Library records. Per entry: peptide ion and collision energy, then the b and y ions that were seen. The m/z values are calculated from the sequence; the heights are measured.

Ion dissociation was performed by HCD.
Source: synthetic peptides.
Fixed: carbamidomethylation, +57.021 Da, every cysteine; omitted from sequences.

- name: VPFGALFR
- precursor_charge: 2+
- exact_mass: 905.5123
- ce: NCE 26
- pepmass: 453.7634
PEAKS
- 197.128|10 b2
- 355.703|4 y6²⁺
- 404.229|100 y7²⁺
- 506.309|3 y4
- 563.330|27 y5
- 710.398|40 y6
- 807.451|14 y7

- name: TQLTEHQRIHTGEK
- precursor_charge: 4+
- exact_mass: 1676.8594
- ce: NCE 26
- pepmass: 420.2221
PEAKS
- 147.113|10 y1
- 230.114|25 b2
- 276.155|1 y2
- 286.145|1 y5²⁺
- 333.177|4 y3
- 343.198|2 b3
- 369.200|7 y9³⁺
- 369.868|1 b9³⁺
- 412.214|4 y10³⁺
- 420.738|7 y7²⁺
- 434.225|8 y4
- 445.897|33 y11³⁺
- 483.592|100 y12³⁺
- 484.767|13 y8²⁺
- 526.278|4 y13³⁺
- 553.297|22 y9²⁺
- 554.299|4 b9²⁺
- 571.283|2 y5
- 573.288|10 b5
- 617.818|27 y10²⁺
- 668.342|44 y11²⁺
- 684.367|1 y6
- 724.884|3 y12²⁺
- 968.527|1 y8

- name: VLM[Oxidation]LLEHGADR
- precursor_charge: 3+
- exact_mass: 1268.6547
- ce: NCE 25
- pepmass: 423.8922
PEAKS
- 175.119|5 y1
- 213.160|18 b2
- 278.135|5 y5²⁺
- 342.657|3 y6²⁺
- 360.195|5 b3
- 399.199|10 y7²⁺
- 418.204|12 y4
- 455.741|28 y8²⁺
- 529.258|100 y9²⁺
- 555.263|11 y5
- 585.800|50 y10²⁺
- 684.306|14 y6
- 797.390|10 y7
- 910.474|5 y8

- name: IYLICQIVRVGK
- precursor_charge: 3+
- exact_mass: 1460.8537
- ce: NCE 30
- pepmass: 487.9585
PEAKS
- 147.113|17 y1
- 204.134|11 y2
- 277.155|57 b2
- 303.203|4 y3
- 390.239|6 b3
- 459.304|18 y4
- 480.276|92 y8²⁺
- 536.818|54 y9²⁺
- 558.372|33 y5
- 593.360|100 y10²⁺
- 671.456|24 y6
- 674.892|58 y11²⁺
- 791.412|4 b6
- 799.515|33 y7
- 959.545|51 y8
- 1072.630|12 y9